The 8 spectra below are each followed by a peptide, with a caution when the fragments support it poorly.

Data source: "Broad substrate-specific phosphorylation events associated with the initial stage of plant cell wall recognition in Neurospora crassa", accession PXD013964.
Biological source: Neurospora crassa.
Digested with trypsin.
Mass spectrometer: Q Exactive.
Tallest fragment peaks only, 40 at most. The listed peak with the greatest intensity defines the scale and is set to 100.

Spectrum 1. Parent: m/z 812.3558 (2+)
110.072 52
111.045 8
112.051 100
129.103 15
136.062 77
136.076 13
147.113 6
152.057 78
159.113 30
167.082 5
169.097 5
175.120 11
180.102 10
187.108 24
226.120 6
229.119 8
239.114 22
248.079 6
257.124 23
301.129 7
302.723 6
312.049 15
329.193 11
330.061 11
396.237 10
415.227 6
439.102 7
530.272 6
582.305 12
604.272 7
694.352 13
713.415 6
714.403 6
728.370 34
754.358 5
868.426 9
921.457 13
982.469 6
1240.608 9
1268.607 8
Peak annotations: 175.12: y1, 329.19: y3, 530.27: y5, 728.37: y7, 187.11: b2, 415.23: b4, 868.43: y9-H3PO4, 982.47: y10-H3PO4, 169.10: b2-H2O, 159.11: a2
Candidate sequences:
1) SVIDENGT[Phospho]PTSNGPR (prob. 99%)
Calculated monoisotopic mass: 1622.6937 Da | Bond coverage: 6 of 14 | From protein: Condensin complex subunit 2 (NCU02828, Q7SCS0) | Position in protein: 69-83 | Observed mass: 1622.697 Da

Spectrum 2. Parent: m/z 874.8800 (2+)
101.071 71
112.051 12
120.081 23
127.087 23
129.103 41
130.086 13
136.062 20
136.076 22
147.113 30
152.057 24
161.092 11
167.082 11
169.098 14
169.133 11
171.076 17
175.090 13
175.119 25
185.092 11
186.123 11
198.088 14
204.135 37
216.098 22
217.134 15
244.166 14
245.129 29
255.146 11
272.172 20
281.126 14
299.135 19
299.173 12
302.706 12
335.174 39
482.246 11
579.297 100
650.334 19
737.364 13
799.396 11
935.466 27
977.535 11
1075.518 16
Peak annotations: 147.11: y1, 204.14: y2, 335.17: y3, 482.25: y4, 579.30: y5, 650.33: y6, 737.36: y7, 935.47: y9, 129.10: y1-H2O, 130.09: y1-NH3, 186.12: y2-H2O, 1075.52: y11-H3PO4, 171.08: b2-H2O, 299.14: b3-H2O, 161.09: a2, 169.10: int AP, 198.09: int SQ-H2O, 216.10: int SQ, 217.13: int PF-CO, 245.13: int PF, 101.07: Imm-Q, 120.08: Imm-F
Candidate sequences:
1) TSQSTAAS[Phospho]PTSAPFMGK (prob. 95%)
Calculated monoisotopic mass: 1747.7488 Da | Bond coverage: 8 of 16 | From protein: 1-phosphatidylinositol-3-phosphate 5-kinase (NCU02083, Q7SEY1) | Position in protein: 254-270 | Observed mass: 1747.745 Da

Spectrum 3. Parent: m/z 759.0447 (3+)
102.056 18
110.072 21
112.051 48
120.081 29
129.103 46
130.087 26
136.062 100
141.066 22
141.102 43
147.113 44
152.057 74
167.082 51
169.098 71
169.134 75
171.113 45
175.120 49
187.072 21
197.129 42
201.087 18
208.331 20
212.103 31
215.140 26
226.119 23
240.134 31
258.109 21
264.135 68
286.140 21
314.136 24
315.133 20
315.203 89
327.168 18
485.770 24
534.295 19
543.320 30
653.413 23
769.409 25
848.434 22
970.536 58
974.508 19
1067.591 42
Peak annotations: 147.11: y1, 543.32: y5, 769.41: y7, 327.17: b4, 129.10: y1-H2O, 130.09: y1-NH3, 974.51: y20-H3PO4(2+), 141.07: b2-H2O, 212.10: b3-H2O, 102.06: Imm-E
Candidate sequences:
1) ASAPVPAATATTSKAT[Phospho]PEPEAVK (prob. 35%)
2) ASAPVPAATATTS[Phospho]KATPEPEAVK (prob. 10%)
Observed mass: 2274.112 Da

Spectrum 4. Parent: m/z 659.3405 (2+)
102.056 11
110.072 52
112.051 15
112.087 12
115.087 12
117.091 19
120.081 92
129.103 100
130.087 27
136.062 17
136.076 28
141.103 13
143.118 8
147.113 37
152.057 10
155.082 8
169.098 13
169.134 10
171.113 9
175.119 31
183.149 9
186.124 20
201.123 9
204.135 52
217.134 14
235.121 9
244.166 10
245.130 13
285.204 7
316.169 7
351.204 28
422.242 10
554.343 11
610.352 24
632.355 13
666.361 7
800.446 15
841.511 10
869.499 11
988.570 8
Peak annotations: 147.11: y1, 204.14: y2, 351.20: y3, 422.24: y4, 666.36: y6, 285.20: b2, 129.10: y1-H2O, 130.09: y1-NH3, 186.12: y2-H2O, 554.34: b5-H3PO4, 869.50: b8-H3PO4, 610.35: precursor-H3PO4(2+), 316.17: int PFA, 112.09: Imm-R-NH3, 120.08: Imm-F
Candidate sequences:
1) RKS[Phospho]SLPFAFGK (prob. 55%)
2) RKSS[Phospho]LPFAFGK (prob. 45%)
From protein: PH domain-containing protein (NCU00935, Q7SFB2) | Position in protein: 465-475 | Observed mass: 1316.666 Da

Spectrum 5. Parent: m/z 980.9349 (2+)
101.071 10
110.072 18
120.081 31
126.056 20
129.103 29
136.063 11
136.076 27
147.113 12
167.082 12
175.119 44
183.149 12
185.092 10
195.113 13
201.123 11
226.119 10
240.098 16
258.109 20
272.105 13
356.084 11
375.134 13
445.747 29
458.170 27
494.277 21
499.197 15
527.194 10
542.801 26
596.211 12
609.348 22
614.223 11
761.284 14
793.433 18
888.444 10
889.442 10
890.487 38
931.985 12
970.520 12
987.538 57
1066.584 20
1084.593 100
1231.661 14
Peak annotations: 175.12: y1, 609.35: y5, 793.43: y7, 890.49: y8, 987.54: y9, 494.28: y9(2+), 1084.59: y10, 542.80: y10(2+), 1231.66: y11, 356.08: b3, 970.52: y9-NH3, 1066.58: y10-H2O, 258.11: b3-H3PO4, 167.08: int PS-H2O, 185.09: int PS, 195.11: int PP, 201.12: int SL, 375.13: int MGAD, 110.07: Imm-H, 120.08: Imm-F
Candidate sequences:
1) SST[Phospho]MGADFPPPPSPHSLR (prob. 50%)
2) SS[Phospho]TMGADFPPPPSPHSLR (prob. 30%)
3) S[Phospho]STMGADFPPPPSPHSLR (prob. 20%)
From protein: GTPase FZO1 (uvs-5, Q7RXS3) | Position in protein: 172-189 | Observed mass: 1959.855 Da

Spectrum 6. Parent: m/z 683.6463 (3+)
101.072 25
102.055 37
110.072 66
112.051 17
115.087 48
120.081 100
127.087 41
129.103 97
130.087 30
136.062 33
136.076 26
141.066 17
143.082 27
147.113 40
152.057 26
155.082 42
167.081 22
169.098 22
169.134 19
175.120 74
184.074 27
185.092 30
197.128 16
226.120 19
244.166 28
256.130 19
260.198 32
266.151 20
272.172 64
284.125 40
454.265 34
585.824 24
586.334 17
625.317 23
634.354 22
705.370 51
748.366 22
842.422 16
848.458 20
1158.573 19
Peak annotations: 175.12: y1, 705.37: y6, 842.42: y7, 1158.57: y10, 155.08: b2, 284.13: b3, 127.09: a2, 256.13: a3, 101.07: Imm-Q, 102.06: Imm-E, 110.07: Imm-H, 120.08: Imm-F
Candidate sequences:
1) GPEMLS[Phospho]PVTSQHPFQSAR (prob. 85%)
Calculated monoisotopic mass: 2047.9187 Da | Bond coverage: 6 of 17 | From protein: Hydrolase (NCU01294, Q1K7W9) | Position in protein: 536-553 | Observed mass: 2047.917 Da

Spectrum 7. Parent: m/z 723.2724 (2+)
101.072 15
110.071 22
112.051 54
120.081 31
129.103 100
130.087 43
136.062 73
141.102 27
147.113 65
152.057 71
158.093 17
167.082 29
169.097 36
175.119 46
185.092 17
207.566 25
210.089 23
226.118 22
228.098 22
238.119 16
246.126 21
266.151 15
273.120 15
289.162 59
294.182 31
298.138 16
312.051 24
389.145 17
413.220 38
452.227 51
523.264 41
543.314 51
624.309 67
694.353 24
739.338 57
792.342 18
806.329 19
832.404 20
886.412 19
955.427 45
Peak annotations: 175.12: y1, 289.16: y3, 452.23: y4, 523.26: y5, 624.31: y6, 739.34: y7, 886.41: y8, 158.09: y1-NH3, 955.43: y9-H3PO4, 228.10: b3-H2O, 120.08: Imm-F
Candidate sequences:
1) GSTM[Oxidation]S[Phospho]FDTAYGGR (prob. 95%)
Calculated monoisotopic mass: 1444.5330 Da | Bond coverage: 7 of 12 | From protein: Glucan synthesis regulatory protein (cot-2, P38678) | Position in protein: 63-75 | Observed mass: 1444.530 Da

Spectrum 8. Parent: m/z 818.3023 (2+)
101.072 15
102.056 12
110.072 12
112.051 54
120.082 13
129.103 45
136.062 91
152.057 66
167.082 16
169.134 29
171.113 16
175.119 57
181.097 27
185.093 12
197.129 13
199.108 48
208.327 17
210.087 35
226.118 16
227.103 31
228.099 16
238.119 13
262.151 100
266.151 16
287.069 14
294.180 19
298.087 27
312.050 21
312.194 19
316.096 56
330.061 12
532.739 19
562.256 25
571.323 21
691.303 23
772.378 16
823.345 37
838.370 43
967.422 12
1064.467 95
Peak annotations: 175.12: y1, 262.15: y2, 562.26: y5, 691.30: y6, 838.37: y7, 967.42: y8, 1064.47: y9, 532.74: y9(2+), 228.10: b3-H3PO4, 102.06: Imm-E, 120.08: Imm-F
Candidate sequences:
1) ASS[Phospho]MDPEFENADSR (prob. 65%)
2) AS[Phospho]SMDPEFENADSR (prob. 30%)
From protein: ubiquitinyl hydrolase 1 (NCU00480, Q7RWU7) | Position in protein: 19-32 | Observed mass: 1634.590 Da